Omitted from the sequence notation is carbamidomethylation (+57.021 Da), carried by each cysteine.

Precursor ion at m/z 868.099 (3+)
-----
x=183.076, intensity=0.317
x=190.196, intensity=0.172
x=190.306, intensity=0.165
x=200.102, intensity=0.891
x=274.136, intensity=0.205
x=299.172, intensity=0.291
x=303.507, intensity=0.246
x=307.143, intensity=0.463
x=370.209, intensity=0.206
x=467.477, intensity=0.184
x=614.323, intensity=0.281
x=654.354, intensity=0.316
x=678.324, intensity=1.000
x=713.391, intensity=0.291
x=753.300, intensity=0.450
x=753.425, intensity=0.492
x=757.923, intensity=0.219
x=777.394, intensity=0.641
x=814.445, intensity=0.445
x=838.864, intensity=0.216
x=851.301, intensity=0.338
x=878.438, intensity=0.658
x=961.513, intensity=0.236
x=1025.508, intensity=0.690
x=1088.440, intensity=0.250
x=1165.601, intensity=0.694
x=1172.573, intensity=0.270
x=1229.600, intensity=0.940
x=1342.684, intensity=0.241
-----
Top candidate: AQVAAGGVVFAECLGFFTVGEM[+15.9949]IGR (secure)
Mods: oxidation on M22
Taxon: Chaetomium thermophilum
Order not shown by the fragments: A1-Q2, A5-V8, F10-C13, G20-R25
Fragment annotation:
| m/z | ion |
|---|---|
| 183.076 | b2-NH3 |
| 200.102 | b2 |
| 299.172 | b3 |
| 370.209 | b4 |
| 614.323 | y6-CH4SO |
| 654.354 | b8 |
| 678.324 | y6 |
| 713.391 | y7-CH4SO |
| 753.425 | b9 |
| 777.394 | y7 |
| 814.445 | y8-CH4SO |
| 878.438 | y8 |
| 961.513 | y9-CH4SO |
| 1025.508 | y9 |
| 1165.601 | y11-CH4SO |
| 1172.573 | y10 |
| 1229.600 | y11 |
| 1342.684 | y12 |

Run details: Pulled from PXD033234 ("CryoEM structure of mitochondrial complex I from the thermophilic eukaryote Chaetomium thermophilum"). The sample was sourced from Thermochaetoides thermophila. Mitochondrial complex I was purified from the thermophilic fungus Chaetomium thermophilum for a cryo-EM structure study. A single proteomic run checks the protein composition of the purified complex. Sample details: material: purified mitochondrial complex I. The peptides result from digestion with trypsin. Instrument: Orbitrap Fusion Lumos, HCD.